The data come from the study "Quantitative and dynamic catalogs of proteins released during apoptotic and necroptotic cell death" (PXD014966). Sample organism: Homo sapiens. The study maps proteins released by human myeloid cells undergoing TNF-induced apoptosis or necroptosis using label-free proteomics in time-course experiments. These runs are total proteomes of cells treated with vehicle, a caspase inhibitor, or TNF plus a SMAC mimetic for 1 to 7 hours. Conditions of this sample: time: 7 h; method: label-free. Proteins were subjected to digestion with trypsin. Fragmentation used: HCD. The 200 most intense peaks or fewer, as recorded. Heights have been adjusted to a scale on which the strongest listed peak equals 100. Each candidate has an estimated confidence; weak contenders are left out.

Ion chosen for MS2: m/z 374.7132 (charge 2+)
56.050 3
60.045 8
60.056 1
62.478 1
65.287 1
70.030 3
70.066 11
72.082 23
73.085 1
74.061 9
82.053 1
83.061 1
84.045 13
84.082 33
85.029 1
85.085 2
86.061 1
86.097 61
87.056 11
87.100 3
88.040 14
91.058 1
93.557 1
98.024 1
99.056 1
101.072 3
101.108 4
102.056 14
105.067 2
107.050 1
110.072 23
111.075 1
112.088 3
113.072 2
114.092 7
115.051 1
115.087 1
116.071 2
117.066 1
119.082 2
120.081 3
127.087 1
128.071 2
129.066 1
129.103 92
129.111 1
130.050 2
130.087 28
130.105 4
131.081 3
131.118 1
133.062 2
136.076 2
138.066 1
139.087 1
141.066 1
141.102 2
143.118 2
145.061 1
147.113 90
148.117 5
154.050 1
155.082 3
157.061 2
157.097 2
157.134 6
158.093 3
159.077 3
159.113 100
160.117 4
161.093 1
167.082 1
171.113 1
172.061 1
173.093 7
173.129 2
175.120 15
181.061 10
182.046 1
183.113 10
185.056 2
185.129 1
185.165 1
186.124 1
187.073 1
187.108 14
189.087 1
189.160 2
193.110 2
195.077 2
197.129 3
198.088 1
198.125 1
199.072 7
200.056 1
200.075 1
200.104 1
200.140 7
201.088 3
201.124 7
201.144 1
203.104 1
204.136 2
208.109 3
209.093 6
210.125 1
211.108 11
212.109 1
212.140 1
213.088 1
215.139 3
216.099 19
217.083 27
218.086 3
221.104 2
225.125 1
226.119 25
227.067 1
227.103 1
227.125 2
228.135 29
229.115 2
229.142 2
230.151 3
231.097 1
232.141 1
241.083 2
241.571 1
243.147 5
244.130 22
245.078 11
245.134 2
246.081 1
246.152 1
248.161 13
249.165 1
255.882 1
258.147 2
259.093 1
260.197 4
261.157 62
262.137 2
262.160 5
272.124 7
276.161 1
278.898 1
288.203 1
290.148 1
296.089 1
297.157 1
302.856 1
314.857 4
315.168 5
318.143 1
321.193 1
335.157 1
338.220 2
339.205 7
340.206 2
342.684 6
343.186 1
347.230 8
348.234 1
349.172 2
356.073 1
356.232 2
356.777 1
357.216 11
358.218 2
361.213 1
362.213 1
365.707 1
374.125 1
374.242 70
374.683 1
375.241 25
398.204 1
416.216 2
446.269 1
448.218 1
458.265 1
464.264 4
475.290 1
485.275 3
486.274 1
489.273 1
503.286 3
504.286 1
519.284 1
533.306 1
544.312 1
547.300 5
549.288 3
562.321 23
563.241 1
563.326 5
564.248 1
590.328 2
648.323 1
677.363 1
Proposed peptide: SVSQVTK, probability 80%
Peak annotations: 60.045 a1 | 72.082 immonium V | 73.085 immonium V isotope | 74.061 immonium T | 84.045 immonium Q-NH3 | 84.082 immonium K-NH3 | 85.085 immonium K-NH3 isotope | 101.072 immonium Q | 101.108 immonium K | 129.103 y1-H2O | 130.087 y1-NH3 | 147.113 y1 | 148.117 y1 isotope | 159.113 a2 | 160.117 a2 isotope | 187.108 b2 | 229.142 y4-H2O^2 | 230.151 y2-H2O | 248.161 y2 | 249.165 y2 isotope | 297.157 internal-VSQ-H2O | 315.168 internal-VSQ | 347.230 y3 | 348.234 y3 isotope | 365.707 precursor-H2O^2 | 416.216 internal-SQVT | 458.265 y4-NH3 | 475.290 y4 | 544.312 y5-H2O | 562.321 y5 | 563.326 y5 isotope